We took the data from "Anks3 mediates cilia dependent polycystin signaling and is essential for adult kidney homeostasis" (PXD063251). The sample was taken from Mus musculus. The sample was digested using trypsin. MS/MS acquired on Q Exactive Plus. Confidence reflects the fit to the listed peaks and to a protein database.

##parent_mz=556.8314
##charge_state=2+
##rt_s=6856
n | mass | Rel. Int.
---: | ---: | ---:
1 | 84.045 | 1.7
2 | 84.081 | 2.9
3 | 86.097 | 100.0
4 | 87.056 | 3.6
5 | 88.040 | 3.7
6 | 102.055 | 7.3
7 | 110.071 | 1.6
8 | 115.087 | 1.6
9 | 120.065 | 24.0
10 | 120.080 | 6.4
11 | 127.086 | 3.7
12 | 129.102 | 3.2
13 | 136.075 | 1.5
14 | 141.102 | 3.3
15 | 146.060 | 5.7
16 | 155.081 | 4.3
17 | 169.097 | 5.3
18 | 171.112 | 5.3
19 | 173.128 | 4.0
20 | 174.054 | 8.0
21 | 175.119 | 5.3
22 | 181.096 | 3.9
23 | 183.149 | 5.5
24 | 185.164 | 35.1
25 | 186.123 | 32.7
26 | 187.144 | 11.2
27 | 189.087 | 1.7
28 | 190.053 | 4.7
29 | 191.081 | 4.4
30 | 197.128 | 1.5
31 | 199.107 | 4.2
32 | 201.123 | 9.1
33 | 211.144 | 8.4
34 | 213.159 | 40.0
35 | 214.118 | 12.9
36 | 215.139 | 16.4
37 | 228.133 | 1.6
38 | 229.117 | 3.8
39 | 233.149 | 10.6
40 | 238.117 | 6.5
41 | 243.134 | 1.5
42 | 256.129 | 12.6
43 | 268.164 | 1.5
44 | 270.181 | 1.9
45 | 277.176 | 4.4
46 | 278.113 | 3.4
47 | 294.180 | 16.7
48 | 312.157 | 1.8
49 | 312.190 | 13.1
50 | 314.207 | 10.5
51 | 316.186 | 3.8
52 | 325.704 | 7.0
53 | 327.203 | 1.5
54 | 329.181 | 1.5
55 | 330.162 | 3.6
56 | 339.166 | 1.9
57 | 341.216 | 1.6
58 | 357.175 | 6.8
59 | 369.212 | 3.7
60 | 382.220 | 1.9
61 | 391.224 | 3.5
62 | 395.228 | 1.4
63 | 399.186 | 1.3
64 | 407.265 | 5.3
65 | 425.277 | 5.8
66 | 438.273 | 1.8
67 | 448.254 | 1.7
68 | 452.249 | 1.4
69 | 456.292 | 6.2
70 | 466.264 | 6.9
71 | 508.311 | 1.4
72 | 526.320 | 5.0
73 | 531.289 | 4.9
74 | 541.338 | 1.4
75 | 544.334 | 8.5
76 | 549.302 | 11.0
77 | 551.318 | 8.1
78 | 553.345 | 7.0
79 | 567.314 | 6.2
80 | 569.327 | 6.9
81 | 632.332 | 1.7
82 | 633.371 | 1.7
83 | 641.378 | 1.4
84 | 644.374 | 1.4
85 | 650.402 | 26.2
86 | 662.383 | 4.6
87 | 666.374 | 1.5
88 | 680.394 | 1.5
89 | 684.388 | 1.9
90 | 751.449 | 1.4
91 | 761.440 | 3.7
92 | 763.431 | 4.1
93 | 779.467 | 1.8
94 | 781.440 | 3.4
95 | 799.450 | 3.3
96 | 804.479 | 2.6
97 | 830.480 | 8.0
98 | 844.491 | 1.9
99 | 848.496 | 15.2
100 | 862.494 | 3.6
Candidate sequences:
* LVTPTGPLTLT (50%)
* LVTPTPGLTLT (25%)
Precursor neutral mass: 1111.648 Da
Fragment assignments (first sequence):
mz,ion
120.07,y(1)
233.15,y(2)
544.33,y(5)
799.45,y(8)
213.16,b(2)
314.21,b(3)
569.33,b(6)
666.37,b(7)
779.47,b(8)
102.06,y(1)-H2O
215.14,y(2)-H2O
316.19,y(3)-H2O
526.32,y(5)-H2O
684.39,y(7)-H2O
781.44,y(8)-H2O
551.32,b(6)-H2O
862.49,b(9)-H2O
185.16,a(2)
127.09,int GP-CO
155.08,int GP
171.11,int TP-CO
173.13,int VT-CO
181.10,int TP-H2O
183.15,int PL-CO
199.11,int TP
201.12,int VT
211.14,int PL
238.12,int PTG-H2O
256.13,int PTG
268.16,int GPL
294.18,int PLT-H2O
312.19,int PLT
357.18,int TPTG
369.21,int TGPL
425.28,int PLTL
466.26,int PTGPL
567.31,int PTGPLT
86.10,immonium L/I